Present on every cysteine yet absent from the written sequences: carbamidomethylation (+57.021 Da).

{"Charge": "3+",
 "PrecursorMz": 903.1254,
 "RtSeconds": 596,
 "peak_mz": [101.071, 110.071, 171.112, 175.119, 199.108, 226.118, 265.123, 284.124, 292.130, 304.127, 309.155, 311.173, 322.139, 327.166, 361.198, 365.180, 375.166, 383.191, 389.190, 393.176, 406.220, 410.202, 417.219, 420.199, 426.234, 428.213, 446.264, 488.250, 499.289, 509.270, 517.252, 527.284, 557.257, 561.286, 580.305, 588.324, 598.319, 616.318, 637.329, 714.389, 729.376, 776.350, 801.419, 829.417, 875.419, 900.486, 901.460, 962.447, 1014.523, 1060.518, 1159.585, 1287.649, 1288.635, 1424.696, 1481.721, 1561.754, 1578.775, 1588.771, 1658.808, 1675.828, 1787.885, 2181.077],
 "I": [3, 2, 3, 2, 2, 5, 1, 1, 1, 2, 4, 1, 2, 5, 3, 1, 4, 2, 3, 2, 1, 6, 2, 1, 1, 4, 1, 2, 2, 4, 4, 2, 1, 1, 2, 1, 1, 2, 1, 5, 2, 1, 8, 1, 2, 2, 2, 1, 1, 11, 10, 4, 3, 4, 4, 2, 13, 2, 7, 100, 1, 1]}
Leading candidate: TPQTVAGYTIPPGHQVCVSPTVNQR
Chance of being right: 99%
Alternatives: none found
PTMs: only the fixed ones | Molecular formula: C117H187N35O37S | Theoretical neutral mass: 2706.3548 Da | Intensity explained: 87% | Cleavages seen: 17 of 24 | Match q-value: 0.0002 | Observed mass: 2706.354 Da
Annotated peaks: 101.071 [imm. Q]; 110.071 [imm. H]; 171.112 [a2]; 175.119 [y1]; 199.108 [b2]; 226.118 [internal PQ]; 292.130 [internal AGY]; 304.127 [internal GYT-H2O]; 309.155 [b3-H2O]; 322.139 [internal GYT]; 327.166 [b3]; 389.190 [internal PPGH]; 393.176 [internal AGYT]; 410.202 [b4-H2O]; 417.219 [y3]; 420.199 [internal PGHQ]; 426.234 [internal PQTV]; 428.213 [b4]; 499.289 [a5]; 509.270 [b5-H2O]; 517.252 [internal PPGHQ]; 527.284 [b5]; 598.319 [b6]; 616.318 [internal PPGHQV]; 637.329 [b7-H2O]; 714.389 [y6]; 801.419 [y7]; 829.417 [y15-H2O++]; 900.486 [y8]; 1014.523 [b10-H2O]; 1060.518 [y9]; 1159.585 [y10]; 1287.649 [y11]; 1424.696 [y12]; 1481.721 [y13]; 1561.754 [y14-NH3]; 1578.775 [y14]; 1658.808 [y15-NH3]; 1675.828 [y15]; 2181.077 [y20]

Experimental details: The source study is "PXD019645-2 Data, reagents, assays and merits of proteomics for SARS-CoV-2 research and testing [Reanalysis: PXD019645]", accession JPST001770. Cleavage enzyme: trypsin. Instrument = Orbitrap Fusion Lumos.